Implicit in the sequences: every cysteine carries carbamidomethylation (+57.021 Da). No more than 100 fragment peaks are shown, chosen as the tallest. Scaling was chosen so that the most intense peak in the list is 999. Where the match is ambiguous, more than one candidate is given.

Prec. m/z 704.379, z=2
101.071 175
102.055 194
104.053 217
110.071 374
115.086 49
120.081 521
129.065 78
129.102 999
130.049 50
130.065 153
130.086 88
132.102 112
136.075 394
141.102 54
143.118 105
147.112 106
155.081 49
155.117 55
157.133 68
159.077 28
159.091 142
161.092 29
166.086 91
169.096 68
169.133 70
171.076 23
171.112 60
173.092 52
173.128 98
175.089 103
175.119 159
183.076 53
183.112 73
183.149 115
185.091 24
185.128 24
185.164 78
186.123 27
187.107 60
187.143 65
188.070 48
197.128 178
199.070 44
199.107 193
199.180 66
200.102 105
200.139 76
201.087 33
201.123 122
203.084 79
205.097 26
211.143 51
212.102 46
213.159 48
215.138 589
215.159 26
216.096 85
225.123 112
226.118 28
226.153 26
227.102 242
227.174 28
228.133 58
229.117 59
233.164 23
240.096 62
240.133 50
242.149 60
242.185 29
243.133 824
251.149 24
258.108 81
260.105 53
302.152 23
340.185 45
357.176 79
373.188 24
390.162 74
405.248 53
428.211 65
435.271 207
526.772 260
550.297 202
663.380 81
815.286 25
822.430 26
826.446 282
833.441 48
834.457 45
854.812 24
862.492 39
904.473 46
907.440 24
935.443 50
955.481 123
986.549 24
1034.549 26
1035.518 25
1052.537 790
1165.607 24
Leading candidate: ELIPEYLN[Deamidated]FIR
Match probability: 0.99
Formula: C67H102N14O19; Monoisotopic mass: 1406.7446 Da; Explained intensity: 50%; Observed mass: 1406.743 Da
Ion assignments: [(102.055, "a1+"), (120.081, "imm F"), (136.075, "imm Y"), (175.119, "y1+"), (183.149, "int(IP-CO)"), (199.107, "int(PE-CO)"), (199.180, "int(LI-CO)"), (201.123, "int(LN[Deamidated]-CO)"), (211.143, "int(IP)"), (215.138, "a2+"), (225.123, "b2-H2O+"), (227.102, "int(PE)"), (227.174, "int(LI)"), (229.117, "int(LN[Deamidated])"), (243.133, "b2+"), (340.185, "int(IPE)"), (390.162, "int(PEY)"), (435.271, "y3+"), (526.772, "y8++"), (550.297, "y4+"), (663.380, "y5+"), (826.446, "y6+"), (955.481, "y7+"), (1035.518, "y8-NH3+"), (1052.537, "y8+")]

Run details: Sample source (organism): Homo sapiens. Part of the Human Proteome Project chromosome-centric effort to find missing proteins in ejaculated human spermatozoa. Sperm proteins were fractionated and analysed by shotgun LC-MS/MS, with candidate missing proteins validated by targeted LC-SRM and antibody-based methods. Recorded for this sample: material: ejaculated spermatozoa. The fragmentation method was HCD.